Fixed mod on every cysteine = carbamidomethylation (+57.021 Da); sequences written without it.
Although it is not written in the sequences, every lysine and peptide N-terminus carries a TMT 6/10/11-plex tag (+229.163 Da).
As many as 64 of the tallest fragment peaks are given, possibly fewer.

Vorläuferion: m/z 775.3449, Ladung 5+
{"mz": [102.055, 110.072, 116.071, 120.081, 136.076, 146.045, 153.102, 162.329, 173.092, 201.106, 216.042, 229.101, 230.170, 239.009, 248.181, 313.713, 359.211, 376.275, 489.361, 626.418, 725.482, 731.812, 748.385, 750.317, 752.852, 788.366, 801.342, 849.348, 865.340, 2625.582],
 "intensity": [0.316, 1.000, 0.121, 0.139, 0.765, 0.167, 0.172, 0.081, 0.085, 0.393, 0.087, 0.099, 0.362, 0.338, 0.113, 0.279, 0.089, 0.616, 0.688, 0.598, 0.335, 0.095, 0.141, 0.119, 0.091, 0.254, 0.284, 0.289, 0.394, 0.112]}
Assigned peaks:
376.28 → y1 +K
489.36 → y2 +L
626.42 → y3 +H
313.71 → y3^2
725.48 → y4 +V
752.85 → y9^2
788.37 → y10^2 +A
359.21 → b1 +E
750.32 → b4 +M(ox)ED
865.34 → b5 +D
801.34 → b5-CH4SO
201.11 → internal PM-CO
229.10 → internal PM
102.06 → imm E
110.07 → imm H
136.08 → imm Y
216.04 → imm Y(ph)
230.17 → tag ion
What it could be: {"EM(ox)EDDPAGHHNEYEGIPMAEEY(ph)DYVHLK": "possible", "EM(ox)EDDPAGHHNEYEGIPMAEEYDY(ph)VHLK": "unlikely", "EM(ox)EDDPAGHHNEY(ph)EGIPMAEEYDYVHLK": "unlikely"}
The fragments leave the site open.
Source protein: Embryonal Fyn-associated substrate (EFS, O43281) | Observed mass: 3871.688 Da

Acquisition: Taxonomy: Homo sapiens. The sample: material: epithelial cells; health: HER2-positive breast cancer; extract: phosphotyrosine immunoprecipitation and IMAC phosphopeptide enrichment. Protein cleavage by trypsin. The instrument in this experiment was Q Exactive; ions were fragmented by HCD.